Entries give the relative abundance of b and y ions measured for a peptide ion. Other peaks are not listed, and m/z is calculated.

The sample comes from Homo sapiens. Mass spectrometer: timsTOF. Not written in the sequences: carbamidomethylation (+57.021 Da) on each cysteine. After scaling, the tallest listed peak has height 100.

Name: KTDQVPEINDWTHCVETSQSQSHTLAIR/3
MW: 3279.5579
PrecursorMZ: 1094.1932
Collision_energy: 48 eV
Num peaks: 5
345.177 100 b3
473.235 42 b4
572.304 96 b5
1012.553 27 y9
1355.138 62 y23^2

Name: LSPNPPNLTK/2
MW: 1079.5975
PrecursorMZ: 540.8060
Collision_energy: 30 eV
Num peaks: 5
572.340 39 y5
606.325 27 b6
669.393 100 y6
783.436 69 y7
880.489 27 y8

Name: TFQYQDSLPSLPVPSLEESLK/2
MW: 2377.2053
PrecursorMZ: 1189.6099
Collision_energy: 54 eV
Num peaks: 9
377.182 92 b3
718.398 58 y6
783.331 59 b6
870.363 100 b7
902.483 51 y8
983.447 39 b8
1098.604 49 y10
1280.616 62 b11
1395.773 80 y13

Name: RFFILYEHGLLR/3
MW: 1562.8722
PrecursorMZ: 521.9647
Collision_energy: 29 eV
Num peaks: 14
298.187 50 y5^2
451.245 20 b3
458.309 100 y4
553.793 27 b8^2
564.329 59 b4
595.367 34 y5
638.846 60 b10^2
677.413 21 b5
724.410 35 y6
840.477 18 b6
887.473 22 y7
969.519 34 b7
1000.557 25 y8
1113.641 39 y9

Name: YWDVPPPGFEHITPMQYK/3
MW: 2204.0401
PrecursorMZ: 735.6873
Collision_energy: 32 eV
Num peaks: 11
350.150 38 b2
465.177 33 b3
509.263 67 y8^2
564.245 22 b4
666.328 22 y5
772.882 36 y13^2
821.408 100 y14^2
870.943 17 y15^2
928.456 43 y16^2
1017.519 37 y8
1146.561 36 y9

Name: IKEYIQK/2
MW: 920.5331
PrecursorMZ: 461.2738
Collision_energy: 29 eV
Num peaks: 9
242.186 49 b2
371.229 11 b3
388.255 20 y3
534.292 50 b4
551.319 45 y4
647.376 59 b5
680.361 100 y5
775.435 26 b6
808.456 92 y6

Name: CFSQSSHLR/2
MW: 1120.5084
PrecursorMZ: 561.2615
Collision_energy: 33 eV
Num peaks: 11
288.203 34 y2
395.138 24 b3
425.262 31 y3
512.294 25 y4
523.197 28 b4
599.326 100 y5
610.229 14 b5
727.385 36 y6
814.417 71 y7
834.320 23 b7
961.485 31 y8

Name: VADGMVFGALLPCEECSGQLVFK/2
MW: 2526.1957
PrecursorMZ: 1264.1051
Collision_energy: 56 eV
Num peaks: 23
286.140 24 b3
294.181 26 y2
343.161 13 b4
393.250 33 y3
474.202 79 b5
506.334 36 y4
573.270 100 b6
634.392 31 y5
691.414 9 y6
720.339 50 b7
777.360 38 b8
778.446 21 y7
848.397 79 b9
938.476 13 y8
961.481 100 b10
1067.519 7 y9
1074.565 79 b11
1196.562 11 y10
1356.592 16 y11
1453.645 46 y12
1460.691 10 b14
1566.729 7 y13
1679.813 17 y14

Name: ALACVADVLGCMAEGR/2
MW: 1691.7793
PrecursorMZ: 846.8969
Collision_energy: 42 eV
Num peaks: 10
361.183 100 y3
416.196 77 b4
515.265 70 b5
563.261 61 y5
586.302 63 b6
780.313 23 y7
893.397 61 y8
913.481 18 b9
1178.529 39 y11
1277.598 43 y12